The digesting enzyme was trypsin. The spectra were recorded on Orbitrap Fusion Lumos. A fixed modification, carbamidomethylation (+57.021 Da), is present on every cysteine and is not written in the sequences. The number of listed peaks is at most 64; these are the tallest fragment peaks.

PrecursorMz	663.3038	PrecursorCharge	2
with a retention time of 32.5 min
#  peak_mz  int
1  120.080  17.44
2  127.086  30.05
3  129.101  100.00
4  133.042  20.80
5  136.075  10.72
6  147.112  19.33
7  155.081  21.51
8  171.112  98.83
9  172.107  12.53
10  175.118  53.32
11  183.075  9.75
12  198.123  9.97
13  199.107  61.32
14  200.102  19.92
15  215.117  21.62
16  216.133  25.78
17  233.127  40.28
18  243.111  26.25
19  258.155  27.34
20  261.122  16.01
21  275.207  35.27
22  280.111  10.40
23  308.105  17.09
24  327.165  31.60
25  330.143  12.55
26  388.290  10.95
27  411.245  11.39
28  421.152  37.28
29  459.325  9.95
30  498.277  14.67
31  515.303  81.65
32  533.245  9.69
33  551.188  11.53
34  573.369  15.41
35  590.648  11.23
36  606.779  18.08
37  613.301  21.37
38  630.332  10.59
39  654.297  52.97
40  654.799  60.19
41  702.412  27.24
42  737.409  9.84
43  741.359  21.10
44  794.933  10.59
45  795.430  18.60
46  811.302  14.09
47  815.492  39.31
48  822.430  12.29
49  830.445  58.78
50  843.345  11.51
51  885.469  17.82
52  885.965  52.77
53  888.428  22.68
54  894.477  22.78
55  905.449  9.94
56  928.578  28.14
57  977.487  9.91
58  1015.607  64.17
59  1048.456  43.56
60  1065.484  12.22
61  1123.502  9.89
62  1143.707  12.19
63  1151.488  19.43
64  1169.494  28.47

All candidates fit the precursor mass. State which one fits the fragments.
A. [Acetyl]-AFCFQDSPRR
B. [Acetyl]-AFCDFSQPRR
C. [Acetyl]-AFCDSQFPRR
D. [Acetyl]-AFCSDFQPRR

The answer is [Acetyl]-AFCFQDSPRR, option A. b and y ions matched in the spectrum: 11 for A, 8 for B, 8 for C and 8 for D.

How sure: good, 85%
What each peak is: 120.080 [immonium F], 133.042 [immonium C(cam)], 175.118 [y1], 233.127 [a2], 243.111 [b2-H2O], 261.122 [b2], 411.245 [y3-NH3], 421.152 [b3], 498.277 [y4-NH3], 515.303 [y4], 533.245 [y8²⁺], 551.188 [int(CFQD)], 606.779 [y9²⁺], 613.301 [y5-NH3], 630.332 [y5], 654.297 [precursor-H2O²⁺], 654.799 [precursor-H2O²⁺+i], 741.359 [y6-NH3], 811.302 [b6], 888.428 [y7-NH3], 905.449 [y7], 1048.456 [y8-NH3], 1065.484 [y8], 1151.488 [b9]